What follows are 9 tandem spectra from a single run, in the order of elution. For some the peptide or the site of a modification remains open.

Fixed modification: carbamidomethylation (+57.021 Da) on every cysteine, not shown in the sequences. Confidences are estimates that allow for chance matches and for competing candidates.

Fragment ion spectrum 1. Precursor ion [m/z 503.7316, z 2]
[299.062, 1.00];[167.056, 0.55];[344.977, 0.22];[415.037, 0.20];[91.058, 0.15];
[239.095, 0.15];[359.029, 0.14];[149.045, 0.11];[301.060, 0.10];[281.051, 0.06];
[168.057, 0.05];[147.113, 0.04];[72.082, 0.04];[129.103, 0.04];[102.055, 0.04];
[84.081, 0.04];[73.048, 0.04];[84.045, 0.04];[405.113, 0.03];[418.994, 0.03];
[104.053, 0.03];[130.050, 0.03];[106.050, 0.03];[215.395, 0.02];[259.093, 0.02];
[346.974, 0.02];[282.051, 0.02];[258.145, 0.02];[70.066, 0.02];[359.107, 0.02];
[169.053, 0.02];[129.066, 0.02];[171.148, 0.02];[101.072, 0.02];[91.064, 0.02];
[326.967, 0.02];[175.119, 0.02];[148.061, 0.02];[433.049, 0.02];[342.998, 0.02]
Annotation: nothing assigned
Peptide call: unidentified

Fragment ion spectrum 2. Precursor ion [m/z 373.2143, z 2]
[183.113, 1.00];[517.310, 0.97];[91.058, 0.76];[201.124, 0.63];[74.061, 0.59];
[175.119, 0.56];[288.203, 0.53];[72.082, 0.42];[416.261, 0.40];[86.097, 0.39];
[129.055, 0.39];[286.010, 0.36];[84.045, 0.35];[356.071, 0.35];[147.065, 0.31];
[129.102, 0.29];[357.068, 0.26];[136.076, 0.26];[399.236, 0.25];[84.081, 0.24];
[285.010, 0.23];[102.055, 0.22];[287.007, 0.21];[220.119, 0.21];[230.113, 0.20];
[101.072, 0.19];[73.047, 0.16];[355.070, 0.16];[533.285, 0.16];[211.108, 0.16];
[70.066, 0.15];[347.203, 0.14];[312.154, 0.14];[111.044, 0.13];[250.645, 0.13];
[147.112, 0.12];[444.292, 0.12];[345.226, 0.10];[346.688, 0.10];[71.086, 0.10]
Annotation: nothing assigned
Peptide call: unknown

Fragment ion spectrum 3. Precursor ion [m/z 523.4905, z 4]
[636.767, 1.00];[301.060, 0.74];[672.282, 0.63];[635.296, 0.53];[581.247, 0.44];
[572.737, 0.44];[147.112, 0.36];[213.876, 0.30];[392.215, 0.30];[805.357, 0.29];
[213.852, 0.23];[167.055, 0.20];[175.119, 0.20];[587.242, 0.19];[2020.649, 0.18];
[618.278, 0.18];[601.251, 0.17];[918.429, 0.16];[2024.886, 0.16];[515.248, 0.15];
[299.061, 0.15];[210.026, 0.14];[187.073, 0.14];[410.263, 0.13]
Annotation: 147.112 (y1), 392.215 (y4), 635.296 (y6), 187.073 (b2), 572.737 (b9²⁺), 636.767 (b10²⁺), 672.282 (b11²⁺), 618.278 (y6-NH3)
Peptide call: ADEDHYREQQALNESSAK - probable, 90%
Formula: C85H131N27O35 | Share of listed intensity explained: 48%

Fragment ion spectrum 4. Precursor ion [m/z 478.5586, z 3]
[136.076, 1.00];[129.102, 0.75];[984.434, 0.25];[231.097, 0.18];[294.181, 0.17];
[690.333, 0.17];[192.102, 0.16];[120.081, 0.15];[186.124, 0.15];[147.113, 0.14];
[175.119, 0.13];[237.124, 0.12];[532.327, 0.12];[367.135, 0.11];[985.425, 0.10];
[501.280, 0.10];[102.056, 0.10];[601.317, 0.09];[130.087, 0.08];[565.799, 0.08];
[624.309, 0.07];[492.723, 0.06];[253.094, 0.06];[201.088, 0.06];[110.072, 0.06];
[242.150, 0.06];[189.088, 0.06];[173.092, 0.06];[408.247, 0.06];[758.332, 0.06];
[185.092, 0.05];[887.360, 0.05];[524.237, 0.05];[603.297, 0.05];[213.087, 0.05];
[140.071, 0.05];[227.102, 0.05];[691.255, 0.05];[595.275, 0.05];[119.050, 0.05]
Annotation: nothing assigned
Peptide call: unidentified

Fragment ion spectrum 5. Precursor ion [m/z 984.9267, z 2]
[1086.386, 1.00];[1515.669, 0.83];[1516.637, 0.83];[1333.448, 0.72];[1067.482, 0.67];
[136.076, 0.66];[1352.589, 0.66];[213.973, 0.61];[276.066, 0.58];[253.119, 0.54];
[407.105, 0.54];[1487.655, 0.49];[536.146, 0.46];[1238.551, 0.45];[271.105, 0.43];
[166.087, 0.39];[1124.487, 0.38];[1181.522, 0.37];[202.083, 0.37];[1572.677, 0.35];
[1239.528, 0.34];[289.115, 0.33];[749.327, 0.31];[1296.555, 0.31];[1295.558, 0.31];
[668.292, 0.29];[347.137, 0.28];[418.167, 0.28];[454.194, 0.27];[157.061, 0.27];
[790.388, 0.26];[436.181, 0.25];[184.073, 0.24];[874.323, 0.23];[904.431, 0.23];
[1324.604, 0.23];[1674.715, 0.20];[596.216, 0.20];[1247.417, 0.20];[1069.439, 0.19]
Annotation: nothing assigned
Peptide call: unknown

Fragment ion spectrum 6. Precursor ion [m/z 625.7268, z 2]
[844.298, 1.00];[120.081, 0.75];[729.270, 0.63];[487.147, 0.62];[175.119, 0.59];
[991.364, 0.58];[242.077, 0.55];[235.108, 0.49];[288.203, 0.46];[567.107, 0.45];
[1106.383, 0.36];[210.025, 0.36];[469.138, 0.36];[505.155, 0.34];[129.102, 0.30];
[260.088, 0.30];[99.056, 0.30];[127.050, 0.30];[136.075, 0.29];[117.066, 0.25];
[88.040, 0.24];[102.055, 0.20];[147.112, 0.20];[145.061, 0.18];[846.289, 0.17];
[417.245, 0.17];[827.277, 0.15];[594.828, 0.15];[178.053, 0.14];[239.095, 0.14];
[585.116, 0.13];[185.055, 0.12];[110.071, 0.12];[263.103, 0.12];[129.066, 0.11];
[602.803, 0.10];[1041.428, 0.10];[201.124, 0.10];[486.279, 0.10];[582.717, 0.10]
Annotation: nothing assigned
Peptide call: unidentified

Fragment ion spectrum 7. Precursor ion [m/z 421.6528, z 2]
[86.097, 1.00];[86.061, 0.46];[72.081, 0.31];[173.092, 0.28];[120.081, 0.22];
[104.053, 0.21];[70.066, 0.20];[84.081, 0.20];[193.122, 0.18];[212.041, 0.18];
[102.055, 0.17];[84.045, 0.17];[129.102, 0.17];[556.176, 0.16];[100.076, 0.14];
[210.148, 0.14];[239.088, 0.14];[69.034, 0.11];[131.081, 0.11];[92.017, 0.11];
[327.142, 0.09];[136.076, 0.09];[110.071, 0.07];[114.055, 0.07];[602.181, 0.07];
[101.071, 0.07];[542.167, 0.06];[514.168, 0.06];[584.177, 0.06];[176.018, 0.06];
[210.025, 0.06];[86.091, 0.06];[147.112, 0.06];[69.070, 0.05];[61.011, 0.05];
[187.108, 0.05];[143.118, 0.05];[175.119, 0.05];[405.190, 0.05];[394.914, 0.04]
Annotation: nothing assigned
Peptide call: no reliable match

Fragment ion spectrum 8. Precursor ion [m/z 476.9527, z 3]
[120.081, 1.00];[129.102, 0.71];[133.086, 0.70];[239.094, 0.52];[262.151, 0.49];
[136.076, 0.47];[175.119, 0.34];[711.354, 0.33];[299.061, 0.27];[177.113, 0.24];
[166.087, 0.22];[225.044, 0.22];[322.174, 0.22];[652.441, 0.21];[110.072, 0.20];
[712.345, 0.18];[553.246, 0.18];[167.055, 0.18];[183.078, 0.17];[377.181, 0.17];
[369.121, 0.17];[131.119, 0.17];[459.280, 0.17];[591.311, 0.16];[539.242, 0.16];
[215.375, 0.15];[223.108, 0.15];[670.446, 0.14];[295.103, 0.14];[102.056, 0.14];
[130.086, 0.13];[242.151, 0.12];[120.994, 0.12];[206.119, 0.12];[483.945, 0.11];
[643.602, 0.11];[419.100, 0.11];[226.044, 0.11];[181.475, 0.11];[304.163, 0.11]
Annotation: nothing assigned
Peptide call: no confident match

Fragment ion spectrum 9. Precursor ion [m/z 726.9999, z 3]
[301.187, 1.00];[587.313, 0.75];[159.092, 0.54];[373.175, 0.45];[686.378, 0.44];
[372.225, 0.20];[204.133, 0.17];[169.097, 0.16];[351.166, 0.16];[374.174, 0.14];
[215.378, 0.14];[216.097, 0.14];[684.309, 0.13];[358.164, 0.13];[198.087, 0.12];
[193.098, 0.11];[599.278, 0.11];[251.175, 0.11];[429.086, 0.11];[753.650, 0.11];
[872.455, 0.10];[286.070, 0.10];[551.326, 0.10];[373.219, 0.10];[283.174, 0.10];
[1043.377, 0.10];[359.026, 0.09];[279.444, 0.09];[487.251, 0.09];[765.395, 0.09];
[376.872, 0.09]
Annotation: nothing assigned
Peptide call: no confident match

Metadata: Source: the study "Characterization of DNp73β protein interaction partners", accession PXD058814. Organism(s): Homo sapiens. Experimental condition: strain: Saos-2; material: cells; genotype: adenoviral overexpression of DNp73beta; extract: co-immunoprecipitate. The protein sample was treated with trypsin for digestion. The instrument in this experiment was Q Exactive HF; ions were fragmented by HCD.